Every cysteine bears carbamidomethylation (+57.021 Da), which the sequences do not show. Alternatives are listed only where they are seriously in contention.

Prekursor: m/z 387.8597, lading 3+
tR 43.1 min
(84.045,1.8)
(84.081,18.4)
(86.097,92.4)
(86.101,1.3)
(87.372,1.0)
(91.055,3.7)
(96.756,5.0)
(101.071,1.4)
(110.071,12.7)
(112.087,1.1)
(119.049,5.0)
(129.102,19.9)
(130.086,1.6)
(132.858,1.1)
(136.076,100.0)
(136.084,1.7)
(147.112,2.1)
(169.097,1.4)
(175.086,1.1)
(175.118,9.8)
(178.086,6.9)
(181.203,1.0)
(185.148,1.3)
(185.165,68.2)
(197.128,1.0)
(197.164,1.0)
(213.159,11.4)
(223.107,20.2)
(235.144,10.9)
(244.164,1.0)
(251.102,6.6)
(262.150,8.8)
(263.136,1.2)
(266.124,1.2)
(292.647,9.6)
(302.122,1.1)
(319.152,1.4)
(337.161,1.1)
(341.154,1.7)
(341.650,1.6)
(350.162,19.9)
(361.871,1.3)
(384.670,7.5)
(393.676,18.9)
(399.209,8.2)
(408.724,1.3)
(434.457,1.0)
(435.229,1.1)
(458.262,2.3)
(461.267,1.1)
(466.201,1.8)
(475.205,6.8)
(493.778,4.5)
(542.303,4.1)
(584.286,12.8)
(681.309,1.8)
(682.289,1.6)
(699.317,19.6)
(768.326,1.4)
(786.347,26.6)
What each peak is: y1 (175.118), y2 (262.150), y3 (399.209), y5 (584.286), y5++ (292.647), y6 (699.317), y6++ (350.162), y7 (786.347), y7++ (393.676), y8++ (475.205), b2 (213.159), y6-H2O (681.309), y6-NH3 (682.289), y6-H2O++ (341.154), y6-NH3++ (341.650), y7-H2O++ (384.670), y8-H2O++ (466.201), a2 (185.165), internal YS-CO (223.107), internal VY-CO (235.144), internal YS (251.102), internal VY (263.136), internal QH (266.124), imm(Q-NH3) (84.045), imm(L/I) (86.097), imm(Q) (101.071), imm(H) (110.071), imm(R-NH3) (112.087), imm(Y) (136.076)
First choice: LVYSN[Deamidated]GQHSR (confidence 99%)
Molecular formula: C49H76N16O17; Precursor mass error: -0.1 ppm; Backbone bonds with an ion: 7 of 9; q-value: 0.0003; Observed mass: 1160.557 Da

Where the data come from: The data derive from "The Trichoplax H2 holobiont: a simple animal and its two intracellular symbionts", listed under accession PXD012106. Species: Trichoplax sp. H2. Enzyme: trypsin. Fragment spectra were generated by HCD and measured on Q Exactive.